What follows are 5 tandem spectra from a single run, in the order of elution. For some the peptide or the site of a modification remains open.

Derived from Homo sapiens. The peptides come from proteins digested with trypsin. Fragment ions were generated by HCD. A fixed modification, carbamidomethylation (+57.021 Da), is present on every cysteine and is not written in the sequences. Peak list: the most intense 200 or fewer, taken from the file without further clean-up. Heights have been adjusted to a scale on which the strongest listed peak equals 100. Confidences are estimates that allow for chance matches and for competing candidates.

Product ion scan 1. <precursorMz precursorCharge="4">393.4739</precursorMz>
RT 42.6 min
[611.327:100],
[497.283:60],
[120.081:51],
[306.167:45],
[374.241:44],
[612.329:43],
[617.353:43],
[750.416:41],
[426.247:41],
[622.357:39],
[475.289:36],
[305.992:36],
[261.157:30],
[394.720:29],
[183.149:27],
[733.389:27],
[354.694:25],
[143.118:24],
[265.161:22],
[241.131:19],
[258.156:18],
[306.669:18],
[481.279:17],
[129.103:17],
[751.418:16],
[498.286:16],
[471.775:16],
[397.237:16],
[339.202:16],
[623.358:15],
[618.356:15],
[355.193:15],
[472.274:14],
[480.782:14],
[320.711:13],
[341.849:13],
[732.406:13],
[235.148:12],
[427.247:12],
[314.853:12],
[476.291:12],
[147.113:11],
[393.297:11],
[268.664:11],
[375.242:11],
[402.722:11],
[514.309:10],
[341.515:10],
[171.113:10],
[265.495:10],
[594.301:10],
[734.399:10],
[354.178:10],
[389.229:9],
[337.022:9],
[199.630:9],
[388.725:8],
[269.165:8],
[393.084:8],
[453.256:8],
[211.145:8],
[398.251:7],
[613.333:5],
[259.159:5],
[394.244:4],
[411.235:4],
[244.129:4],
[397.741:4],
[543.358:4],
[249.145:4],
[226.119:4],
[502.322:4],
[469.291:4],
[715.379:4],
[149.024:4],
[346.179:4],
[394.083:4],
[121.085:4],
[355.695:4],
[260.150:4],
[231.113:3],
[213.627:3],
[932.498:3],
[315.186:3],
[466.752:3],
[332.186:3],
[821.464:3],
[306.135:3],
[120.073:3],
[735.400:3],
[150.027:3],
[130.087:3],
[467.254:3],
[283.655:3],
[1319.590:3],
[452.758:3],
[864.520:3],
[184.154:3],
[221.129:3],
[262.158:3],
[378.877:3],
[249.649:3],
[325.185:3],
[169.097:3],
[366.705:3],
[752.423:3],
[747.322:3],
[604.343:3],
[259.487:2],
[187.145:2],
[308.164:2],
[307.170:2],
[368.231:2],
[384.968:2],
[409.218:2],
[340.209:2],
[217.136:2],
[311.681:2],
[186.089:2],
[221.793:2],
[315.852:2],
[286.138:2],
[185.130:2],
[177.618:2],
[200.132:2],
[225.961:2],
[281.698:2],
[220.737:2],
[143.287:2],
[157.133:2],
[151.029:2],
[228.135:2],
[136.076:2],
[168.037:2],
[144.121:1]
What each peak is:
147.11: y1 +K
261.16: y2 +N
374.24: y3 +L
475.29: y4 +T
622.36: y5 +F
311.68: y5(2+)
750.42: y6 +Q
480.78: y8(2+) +PI
258.16: b2 +TR
426.25: b4 +PA
213.63: b4(2+)
497.28: b5 +A
249.15: b5(2+)
611.33: b6 +N
306.17: b6(2+)
354.69: b7(2+) +P
821.46: b8 +I
411.24: b8(2+)
129.10: y1-H2O
130.09: y1-NH3
244.13: y2-NH3
604.34: y5-H2O
732.41: y6-H2O
733.39: y6-NH3
366.71: y6-H2O(2+)
471.78: y8-H2O(2+)
241.13: b2-NH3
409.22: b4-NH3
594.30: b6-NH3
346.18: b7-NH3(2+)
402.72: b8-NH3(2+)
932.50: b9-NH3
466.75: b9-NH3(2+)
398.25: a4
469.29: a5
169.10: int(PA)
183.15: int(PI-CO)
186.09: int(AN)
211.15: int(PI)
228.14: int(LN)
325.19: int(NPI)
339.20: int(PIQ)
354.18: int(PAAN)
120.08: imm F
121.09: imm F iso1
184.15: int(PI-CO) iso1
249.65: b5(2+) iso1
259.16: b2 iso1
262.16: y2 iso1
306.67: b6(2+) iso1
307.17: b6(2+) iso2
340.21: int(PIQ) iso1
355.19: b7(2+) iso1
355.70: b7(2+) iso2
375.24: y3 iso1
427.25: b4 iso1
467.25: b9-NH3(2+) iso1
472.27: y8-H2O(2+) iso1
476.29: y4 iso1
498.29: b5 iso1
612.33: b6 iso1
613.33: b6 iso2
623.36: y5 iso1
751.42: y6 iso1
752.42: y6 iso2
Putative peptide: TRPAANPIQFTLNK - firm, 99%
Elemental formula: C70H115N21O20 | Intensity explained: 67%

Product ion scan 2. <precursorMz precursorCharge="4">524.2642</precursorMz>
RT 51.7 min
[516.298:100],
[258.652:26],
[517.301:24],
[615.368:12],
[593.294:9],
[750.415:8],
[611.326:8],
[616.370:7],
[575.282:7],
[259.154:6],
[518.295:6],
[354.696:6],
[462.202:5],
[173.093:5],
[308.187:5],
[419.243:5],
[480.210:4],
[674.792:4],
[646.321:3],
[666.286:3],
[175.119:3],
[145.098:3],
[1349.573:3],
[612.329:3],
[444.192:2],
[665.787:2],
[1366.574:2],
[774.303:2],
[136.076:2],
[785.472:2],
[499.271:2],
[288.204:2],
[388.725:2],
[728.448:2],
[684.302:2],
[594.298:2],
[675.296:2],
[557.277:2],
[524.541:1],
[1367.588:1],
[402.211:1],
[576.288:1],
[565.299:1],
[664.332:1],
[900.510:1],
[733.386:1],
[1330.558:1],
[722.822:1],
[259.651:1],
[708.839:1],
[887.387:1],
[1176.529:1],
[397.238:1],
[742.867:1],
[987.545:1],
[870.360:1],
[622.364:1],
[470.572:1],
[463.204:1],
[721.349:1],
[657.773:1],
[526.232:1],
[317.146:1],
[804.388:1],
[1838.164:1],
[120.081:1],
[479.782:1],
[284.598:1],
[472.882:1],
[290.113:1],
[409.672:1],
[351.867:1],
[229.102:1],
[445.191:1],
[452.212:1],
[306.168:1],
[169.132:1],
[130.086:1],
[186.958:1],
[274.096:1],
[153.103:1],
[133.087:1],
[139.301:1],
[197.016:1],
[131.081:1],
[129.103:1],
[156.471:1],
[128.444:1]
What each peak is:
175.12: y1 +R
288.20: y2 +L
419.24: y3 +M
516.30: y4 +P
258.65: y4(2+)
615.37: y5 +V
308.19: y5(2+)
728.45: y6 +L
785.47: y7 +G
173.09: b2 +AT
317.15: b4 +GS
480.21: b5 +Y
593.29: b6 +I
664.33: b7 +A
721.35: b8 +G
499.27: y4-NH3
742.87: y15-NH3(2+)
462.20: b5-H2O
575.28: b6-H2O
646.32: b7-H2O
804.39: b9-H2O
1176.53: b13-H2O
1349.57: b15-NH3
145.10: a2
452.21: a5
565.30: a6
229.10: int(PM)
136.08: imm Y
259.15: y4(2+) iso1
463.20: b5-H2O iso1
517.30: y4 iso1
576.29: b6-H2O iso1
594.30: b6 iso1
616.37: y5 iso1
Putative peptide: ATGSYIAGTNGNSN(+0.98)GLVPMLR - good, 90% or ATGSYIAGTN(+0.98)GNSNGLVPMLR - speculative, 5%
These differ only in where the modification sits.
Elemental formula: C88H144N26O31S | Intensity explained: 74%

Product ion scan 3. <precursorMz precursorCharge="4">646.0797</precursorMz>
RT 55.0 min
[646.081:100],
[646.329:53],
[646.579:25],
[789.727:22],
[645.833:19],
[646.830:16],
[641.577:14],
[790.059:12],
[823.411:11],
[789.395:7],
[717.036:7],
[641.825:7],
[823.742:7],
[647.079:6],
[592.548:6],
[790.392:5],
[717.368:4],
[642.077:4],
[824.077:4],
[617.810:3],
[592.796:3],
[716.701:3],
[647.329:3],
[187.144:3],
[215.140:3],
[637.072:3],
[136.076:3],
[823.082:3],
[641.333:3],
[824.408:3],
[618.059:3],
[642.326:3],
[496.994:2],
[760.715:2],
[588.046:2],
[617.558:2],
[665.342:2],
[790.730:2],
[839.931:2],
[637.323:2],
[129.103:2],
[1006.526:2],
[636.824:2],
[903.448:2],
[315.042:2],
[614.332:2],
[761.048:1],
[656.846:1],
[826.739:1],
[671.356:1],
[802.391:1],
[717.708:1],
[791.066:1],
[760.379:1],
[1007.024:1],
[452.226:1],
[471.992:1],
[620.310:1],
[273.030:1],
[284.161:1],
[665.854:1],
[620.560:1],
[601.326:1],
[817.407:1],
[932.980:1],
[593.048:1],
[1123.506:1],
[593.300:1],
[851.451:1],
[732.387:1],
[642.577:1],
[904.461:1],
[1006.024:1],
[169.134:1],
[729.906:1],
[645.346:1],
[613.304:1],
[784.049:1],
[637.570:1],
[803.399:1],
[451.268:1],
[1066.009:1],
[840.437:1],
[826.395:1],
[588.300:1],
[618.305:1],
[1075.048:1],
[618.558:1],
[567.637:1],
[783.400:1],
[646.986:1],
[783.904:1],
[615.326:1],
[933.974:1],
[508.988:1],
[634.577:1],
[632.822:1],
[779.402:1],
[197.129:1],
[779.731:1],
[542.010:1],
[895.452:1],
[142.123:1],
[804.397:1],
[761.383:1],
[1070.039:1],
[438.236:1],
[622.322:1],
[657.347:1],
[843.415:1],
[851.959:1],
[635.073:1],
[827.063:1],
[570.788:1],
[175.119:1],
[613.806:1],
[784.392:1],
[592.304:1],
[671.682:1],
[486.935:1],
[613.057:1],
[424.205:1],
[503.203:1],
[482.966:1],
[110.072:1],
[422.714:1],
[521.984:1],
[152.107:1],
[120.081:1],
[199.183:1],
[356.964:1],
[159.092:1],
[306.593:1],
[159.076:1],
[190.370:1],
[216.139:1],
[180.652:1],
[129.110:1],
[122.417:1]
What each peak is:
175.12: y1 +R
451.27: y3 +YL
614.33: y4 +Y
802.39: y6 +GM
903.45: y7 +T
452.23: y7(2+)
601.33: y10(2+) +GLK
665.85: y11(2+) +Q(+0.98)
729.91: y12(2+) +K
486.94: y12(3+)
851.45: y14(2+) +GW
932.98: y15(2+) +Y
622.32: y15(3+)
1006.53: y16(2+) +F
671.36: y16(3+)
1075.05: y17(2+) +H
717.04: y17(3+)
760.72: y18(3+) +M
570.79: y18(4+)
789.73: y19(3+) +S
592.55: y19(4+)
823.41: y20(3+) +T
617.81: y20(4+)
215.14: b2 +LT
1123.51: b9
839.93: b14(2+)
1066.01: b18(2+)
656.85: y11-H2O(2+)
197.13: b2-H2O
284.16: b3-H2O
187.14: a2
641.58: precursor-H2O(4+)
641.83: precursor-NH3(4+)
646.08: precursor(4+)
159.08: int(TG)
110.07: imm H
120.08: imm F
136.08: imm Y
159.09: imm W
592.80: y19(4+) iso1
593.05: y19(4+) iso2
593.30: y19(4+) iso3
618.06: y20(4+) iso1
618.31: y20(4+) iso2
618.56: y20(4+) iso3
642.08: precursor-NH3(4+) iso1
642.33: precursor-NH3(4+) iso2
642.58: precursor-NH3(4+) iso3
646.33: precursor(4+) iso1
646.58: precursor(4+) iso2
646.83: precursor(4+) iso3
657.35: y11-H2O(2+) iso1
717.37: y17(3+) iso1
717.71: y17(3+) iso2
761.05: y18(3+) iso1
761.38: y18(3+) iso2
790.06: y19(3+) iso1
790.39: y19(3+) iso2
790.73: y19(3+) iso3
803.40: y6 iso1
804.40: y6 iso2
823.74: y20(3+) iso1
824.08: y20(3+) iso2
824.41: y20(3+) iso3
840.44: b14(2+) iso1
851.96: y14(2+) iso1
1007.02: y16(2+) iso1
Putative peptide: LTSMHFYGWKQ(+0.98)GLKTGMYYLR - fair, 80% or LTSMHFYGWKQGLKTGMYYLR via the M+1 peak - speculative, 10%
The 1 Da shift has two readings: isotope or deamidation.

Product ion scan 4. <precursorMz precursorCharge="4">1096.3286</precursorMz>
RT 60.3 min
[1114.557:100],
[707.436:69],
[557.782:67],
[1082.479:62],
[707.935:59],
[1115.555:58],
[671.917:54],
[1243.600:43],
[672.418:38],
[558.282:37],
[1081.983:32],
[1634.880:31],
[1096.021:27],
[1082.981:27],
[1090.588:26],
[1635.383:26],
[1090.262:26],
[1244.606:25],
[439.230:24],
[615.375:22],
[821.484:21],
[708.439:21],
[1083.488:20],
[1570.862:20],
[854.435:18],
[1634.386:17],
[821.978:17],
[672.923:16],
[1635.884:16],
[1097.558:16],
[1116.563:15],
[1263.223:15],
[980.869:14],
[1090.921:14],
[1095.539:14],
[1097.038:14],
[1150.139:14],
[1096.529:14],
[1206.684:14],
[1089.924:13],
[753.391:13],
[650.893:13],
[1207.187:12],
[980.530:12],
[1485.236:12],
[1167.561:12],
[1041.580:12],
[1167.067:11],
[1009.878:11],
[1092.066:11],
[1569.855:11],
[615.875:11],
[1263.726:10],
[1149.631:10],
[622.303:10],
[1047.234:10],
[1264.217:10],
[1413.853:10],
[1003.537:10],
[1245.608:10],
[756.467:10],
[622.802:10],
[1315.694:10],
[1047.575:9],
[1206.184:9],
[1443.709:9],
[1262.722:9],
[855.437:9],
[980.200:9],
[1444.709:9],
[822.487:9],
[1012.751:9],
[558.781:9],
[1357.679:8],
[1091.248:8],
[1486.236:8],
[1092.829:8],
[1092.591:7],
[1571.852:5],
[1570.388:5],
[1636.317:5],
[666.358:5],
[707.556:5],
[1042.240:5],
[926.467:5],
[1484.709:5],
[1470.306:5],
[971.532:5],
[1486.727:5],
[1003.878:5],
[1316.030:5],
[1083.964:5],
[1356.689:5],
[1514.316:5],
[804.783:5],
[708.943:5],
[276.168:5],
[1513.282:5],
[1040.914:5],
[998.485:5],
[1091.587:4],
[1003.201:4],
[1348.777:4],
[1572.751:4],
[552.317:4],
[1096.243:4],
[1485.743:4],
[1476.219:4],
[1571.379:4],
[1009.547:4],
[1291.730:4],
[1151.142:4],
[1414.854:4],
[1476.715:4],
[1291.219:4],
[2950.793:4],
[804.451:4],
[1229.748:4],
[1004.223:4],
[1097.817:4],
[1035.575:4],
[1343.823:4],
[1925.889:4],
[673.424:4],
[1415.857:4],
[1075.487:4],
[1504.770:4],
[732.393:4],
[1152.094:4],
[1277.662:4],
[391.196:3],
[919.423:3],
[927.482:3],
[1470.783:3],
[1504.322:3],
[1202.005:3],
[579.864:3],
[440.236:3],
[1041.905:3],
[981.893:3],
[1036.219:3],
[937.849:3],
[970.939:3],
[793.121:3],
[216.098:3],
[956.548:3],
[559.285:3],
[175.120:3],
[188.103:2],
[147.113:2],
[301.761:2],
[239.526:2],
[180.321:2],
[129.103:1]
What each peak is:
175.12: y1 +R
276.17: y2 +T
439.23: y3 +Y
552.32: y4 +I
666.36: y5 +N
753.39: y6 +S
854.44: y7 +T
1114.56: y9 +PY
557.78: y9(2+)
1243.60: y10 +E
622.30: y10(2+)
1356.69: y11 +I
1443.71: y12 +S
1572.75: y13 +E
1484.71: y27(2+)
1229.75: b11
615.38: b11(2+)
671.92: b12(2+) +I
1413.85: b13 +A
707.44: b13(2+)
821.48: b15(2+) +PM
1149.63: b22(2+)
1206.18: b23(2+) +I
804.45: b23(3+)
1262.72: b24(2+) +L
1291.22: b25(2+) +G
980.20: b28(3+) +NNE
1569.86: b30(2+) +SI
1634.39: b31(2+) +E
1089.92: b31(3+)
1476.22: y27-NH3(2+)
1041.58: b20-NH3(2+)
1504.32: b29-H2O(2+)
391.20: int(NIY)
440.24: y3 iso1
558.28: y9(2+) iso1
558.78: y9(2+) iso2
559.29: y9(2+) iso3
615.88: b11(2+) iso1
622.80: y10(2+) iso1
672.42: b12(2+) iso1
672.92: b12(2+) iso2
673.42: b12(2+) iso3
707.94: b13(2+) iso1
708.44: b13(2+) iso2
708.94: b13(2+) iso3
804.78: b23(3+) iso1
855.44: y7 iso1
980.53: b28(3+) iso1
980.87: b28(3+) iso2
1090.26: b31(3+) iso1
1090.59: b31(3+) iso2
1090.92: b31(3+) iso3
1115.56: y9 iso1
1116.56: y9 iso2
1150.14: b22(2+) iso1
1206.68: b23(2+) iso1
1207.19: b23(2+) iso2
1244.61: y10 iso1
1245.61: y10 iso2
1263.22: b24(2+) iso1
1263.73: b24(2+) iso2
1264.22: b24(2+) iso3
1291.73: b25(2+) iso1
1414.85: b13 iso1
1415.86: b13 iso2
1444.71: y12 iso1
1476.72: y27-NH3(2+) iso1
1634.88: b31(2+) iso1
1635.38: b31(2+) iso2
1635.88: b31(2+) iso3
Putative peptide: IAKYGIRNSLLIAPMPTASTAQILGNNESIEPYTSNIYTR via the M+1 peak - good, 90%
Elemental formula: C194H314N52O61S | Intensity explained: 65%

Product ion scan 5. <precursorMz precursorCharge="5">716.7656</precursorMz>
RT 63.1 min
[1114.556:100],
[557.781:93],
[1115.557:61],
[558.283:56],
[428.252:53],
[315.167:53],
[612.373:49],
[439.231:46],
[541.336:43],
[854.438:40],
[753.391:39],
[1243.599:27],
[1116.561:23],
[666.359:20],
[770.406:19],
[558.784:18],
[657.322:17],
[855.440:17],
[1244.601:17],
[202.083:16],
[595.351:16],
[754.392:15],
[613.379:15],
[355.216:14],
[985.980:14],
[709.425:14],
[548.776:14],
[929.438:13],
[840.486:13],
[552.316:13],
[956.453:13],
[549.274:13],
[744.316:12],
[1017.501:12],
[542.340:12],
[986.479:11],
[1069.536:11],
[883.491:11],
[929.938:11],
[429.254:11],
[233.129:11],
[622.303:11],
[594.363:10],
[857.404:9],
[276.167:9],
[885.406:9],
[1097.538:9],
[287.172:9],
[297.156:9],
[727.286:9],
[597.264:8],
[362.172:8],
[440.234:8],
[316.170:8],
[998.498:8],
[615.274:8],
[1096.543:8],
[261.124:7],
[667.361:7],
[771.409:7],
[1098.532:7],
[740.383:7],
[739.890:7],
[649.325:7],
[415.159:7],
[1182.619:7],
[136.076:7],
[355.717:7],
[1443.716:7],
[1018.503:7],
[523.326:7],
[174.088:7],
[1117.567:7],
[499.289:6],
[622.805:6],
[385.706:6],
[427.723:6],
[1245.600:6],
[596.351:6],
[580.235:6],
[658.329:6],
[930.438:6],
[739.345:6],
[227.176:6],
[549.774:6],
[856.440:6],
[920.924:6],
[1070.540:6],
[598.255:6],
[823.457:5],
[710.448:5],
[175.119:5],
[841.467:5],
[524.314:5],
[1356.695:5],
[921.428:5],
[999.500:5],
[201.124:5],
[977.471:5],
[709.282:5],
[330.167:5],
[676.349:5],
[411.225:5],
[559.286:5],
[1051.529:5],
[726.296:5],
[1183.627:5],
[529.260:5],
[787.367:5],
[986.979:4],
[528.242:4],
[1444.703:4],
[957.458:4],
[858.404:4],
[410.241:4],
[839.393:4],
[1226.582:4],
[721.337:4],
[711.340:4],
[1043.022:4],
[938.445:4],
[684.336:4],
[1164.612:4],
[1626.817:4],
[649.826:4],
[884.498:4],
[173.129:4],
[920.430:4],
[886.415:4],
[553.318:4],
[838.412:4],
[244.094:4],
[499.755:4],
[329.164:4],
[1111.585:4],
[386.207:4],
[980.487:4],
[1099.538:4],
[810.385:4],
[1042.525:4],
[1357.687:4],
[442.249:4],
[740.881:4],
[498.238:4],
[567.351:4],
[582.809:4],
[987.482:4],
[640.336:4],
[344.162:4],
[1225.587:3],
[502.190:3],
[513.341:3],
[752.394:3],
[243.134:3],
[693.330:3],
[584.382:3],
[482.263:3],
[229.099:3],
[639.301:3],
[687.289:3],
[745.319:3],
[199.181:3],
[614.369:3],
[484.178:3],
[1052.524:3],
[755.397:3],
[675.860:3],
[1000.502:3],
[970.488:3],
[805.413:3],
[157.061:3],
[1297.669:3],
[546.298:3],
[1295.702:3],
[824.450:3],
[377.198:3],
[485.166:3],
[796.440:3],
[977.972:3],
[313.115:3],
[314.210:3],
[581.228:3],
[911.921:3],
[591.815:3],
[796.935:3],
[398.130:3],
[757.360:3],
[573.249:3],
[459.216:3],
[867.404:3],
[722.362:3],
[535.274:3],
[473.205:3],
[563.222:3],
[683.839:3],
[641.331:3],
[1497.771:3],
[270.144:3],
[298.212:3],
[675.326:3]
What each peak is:
175.12: y1 +R
276.17: y2 +T
439.23: y3 +Y
552.32: y4 +I
666.36: y5 +N
753.39: y6 +S
377.20: y6(2+)
854.44: y7 +T
427.72: y7(2+)
1017.50: y8 +Y
1114.56: y9 +P
557.78: y9(2+)
1243.60: y10 +E
622.30: y10(2+)
1443.72: y12 +SI
722.36: y12(2+)
929.44: y16(2+)
985.98: y17(2+) +L
1042.53: y18(2+) +I
202.08: b2 +NS
315.17: b3 +L
428.25: b4 +L
541.34: b5 +I
612.37: b6 +A
709.43: b7 +P
1096.54: y9-H2O
1097.54: y9-NH3
548.78: y9-H2O(2+)
1225.59: y10-H2O
1226.58: y10-NH3
920.43: y16-H2O(2+)
920.92: y16-NH3(2+)
977.47: y17-NH3(2+)
297.16: b3-H2O
410.24: b4-H2O
411.23: b4-NH3
523.33: b5-H2O
524.31: b5-NH3
594.36: b6-H2O
595.35: b6-NH3
174.09: a2
287.17: a3
513.34: a5
584.38: a6
173.13: int(SL-CO)
199.18: int(LL-CO)
201.12: int(SL)
227.18: int(LL)
229.10: int(PM)
233.13: int(PY-CO)
243.13: int(IE)
244.09: int(NE)
261.12: int(PY)
270.14: int(PTA)
298.21: int(LIA)
314.21: int(SLL)
330.17: int(ESI)
344.16: int(PYT-H2O)
362.17: int(PYT)
415.16: int(GNNE)
498.24: int(PMPTA)
529.26: int(PTASTA)
136.08: imm Y
316.17: b3 iso1
429.25: b4 iso1
440.23: y3 iso1
542.34: b5 iso1
549.27: y9-H2O(2+) iso1
549.77: y9-H2O(2+) iso2
553.32: y4 iso1
558.28: y9(2+) iso1
558.78: y9(2+) iso2
559.29: y9(2+) iso3
596.35: b6-NH3 iso1
613.38: b6 iso1
622.81: y10(2+) iso1
667.36: y5 iso1
754.39: y6 iso1
755.40: y6 iso2
855.44: y7 iso1
856.44: y7 iso2
921.43: y16-NH3(2+) iso1
929.94: y16(2+) iso1
930.44: y16(2+) iso2
977.97: y17-NH3(2+) iso1
986.48: y17(2+) iso1
986.98: y17(2+) iso2
987.48: y17(2+) iso3
1018.50: y8 iso1
1043.02: y18(2+) iso1
1098.53: y9-NH3 iso1
1099.54: y9-NH3 iso2
1115.56: y9 iso1
1116.56: y9 iso2
1117.57: y9 iso3
1244.60: y10 iso1
1245.60: y10 iso2
Putative peptide: NSLLIAPMPTASTAQILGNNESIEPYTSNIYTR - firm, 99%
Elemental formula: C156H251N41O53S | Intensity explained: 72%